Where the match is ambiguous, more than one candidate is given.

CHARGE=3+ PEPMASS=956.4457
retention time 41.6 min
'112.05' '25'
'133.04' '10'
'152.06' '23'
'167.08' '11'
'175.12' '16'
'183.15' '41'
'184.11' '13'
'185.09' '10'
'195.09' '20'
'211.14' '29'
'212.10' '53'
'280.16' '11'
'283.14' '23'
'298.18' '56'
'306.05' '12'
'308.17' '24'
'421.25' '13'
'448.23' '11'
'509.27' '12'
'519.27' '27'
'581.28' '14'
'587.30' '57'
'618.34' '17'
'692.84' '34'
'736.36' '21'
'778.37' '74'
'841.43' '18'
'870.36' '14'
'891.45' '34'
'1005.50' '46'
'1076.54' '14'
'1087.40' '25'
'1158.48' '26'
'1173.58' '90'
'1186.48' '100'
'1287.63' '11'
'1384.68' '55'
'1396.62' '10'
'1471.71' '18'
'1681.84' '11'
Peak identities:
133.04	imm. C(cam)
167.08	SP-H2O internal
175.12	y(1)
183.15	PI-CO internal
184.11	PN-CO internal
185.09	SP internal
195.09	b(2)
211.14	PI internal
212.10	PN internal
280.16	PIS-H2O internal
283.14	NPA internal
298.18	PIS internal
308.17	b(3)
421.25	b(4)
448.23	y(3)
509.27	PISPN internal
519.27	y(4)
581.28	b(5)
587.30	y(10)++
618.34	y(5)
692.84	y(12)++
736.36	y(13)++
778.37	y(6)
841.43	y(15)++
870.36	b(7)
891.45	y(7)
1005.50	y(8)
1076.54	y(9)
1087.40	b(9)
1158.48	a(10)
1173.58	y(10)
1186.48	b(10)
1287.63	y(11)
1384.68	y(12)
1396.62	b(12)
1471.71	y(13)
1681.84	y(15)
Top hit: GHILC(+57.02)C(+57.02)EC(+57.02)GVPISPNPANIC(+57.02)VAC(+57.02)LR
Certainty: secure
Alternative assignments: none in contention
Theoretical neutral mass: 2866.3169 Da; From protein: 60S ribosomal export protein NMD3 (NMD3, Q96D46); Protein positions: 13-37; Observed mass: 2866.315 Da; Order taken from the database: G1-H2, C6-E7, C8-G9, P11-I12, C23-L24

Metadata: This one is from Homo sapiens. Recorded for this sample: run type: fraction series; strain: HCCLM3; material: cells; health: hepatocellular carcinoma; method: Q Exactive, data-dependent LC-MS/MS. Peptides were fragmented with HCD.